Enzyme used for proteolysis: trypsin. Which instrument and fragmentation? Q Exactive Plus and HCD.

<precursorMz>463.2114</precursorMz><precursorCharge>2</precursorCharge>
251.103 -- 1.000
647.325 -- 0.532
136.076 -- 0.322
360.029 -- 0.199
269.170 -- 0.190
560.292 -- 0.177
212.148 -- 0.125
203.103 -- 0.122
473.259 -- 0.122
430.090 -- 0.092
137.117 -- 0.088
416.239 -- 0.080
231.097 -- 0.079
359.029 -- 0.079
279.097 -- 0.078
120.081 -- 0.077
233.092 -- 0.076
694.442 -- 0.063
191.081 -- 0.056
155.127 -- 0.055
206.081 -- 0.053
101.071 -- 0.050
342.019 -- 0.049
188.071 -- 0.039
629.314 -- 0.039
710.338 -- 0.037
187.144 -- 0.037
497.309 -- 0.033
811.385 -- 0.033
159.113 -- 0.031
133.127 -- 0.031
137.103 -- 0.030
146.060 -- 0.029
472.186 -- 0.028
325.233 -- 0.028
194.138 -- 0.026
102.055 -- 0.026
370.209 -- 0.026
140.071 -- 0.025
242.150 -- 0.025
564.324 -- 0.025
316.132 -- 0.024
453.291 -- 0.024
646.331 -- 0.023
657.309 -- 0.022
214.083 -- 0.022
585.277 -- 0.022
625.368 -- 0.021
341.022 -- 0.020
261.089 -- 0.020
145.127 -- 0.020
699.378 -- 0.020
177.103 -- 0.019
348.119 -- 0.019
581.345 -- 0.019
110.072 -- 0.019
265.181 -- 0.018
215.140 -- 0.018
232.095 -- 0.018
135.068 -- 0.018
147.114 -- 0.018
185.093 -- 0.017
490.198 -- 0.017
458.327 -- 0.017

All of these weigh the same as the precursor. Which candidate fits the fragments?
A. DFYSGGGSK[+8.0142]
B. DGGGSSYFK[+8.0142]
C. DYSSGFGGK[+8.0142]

Option C. Per candidate, the matched b and y ions number 1 for A, 1 for B and 8 for C.

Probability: 99%
Fragment annotation: {"y_1": 155.127, "y_2": 212.148, "y_3": 269.170, "y_4": 416.239, "y_5": 473.259, "y_6": 560.292, "y_7": 647.325, "b_2": 279.097, "y_1-H2O": 137.117, "y_2-H2O": 194.138, "y_7-H2O": 629.314, "b_2-H2O": 261.089, "b_3-H2O": 348.119, "a_2": 251.103, "int SSG-H2O": 214.083, "int SSG": 232.095, "F immonium": 120.081, "Y immonium": 136.076}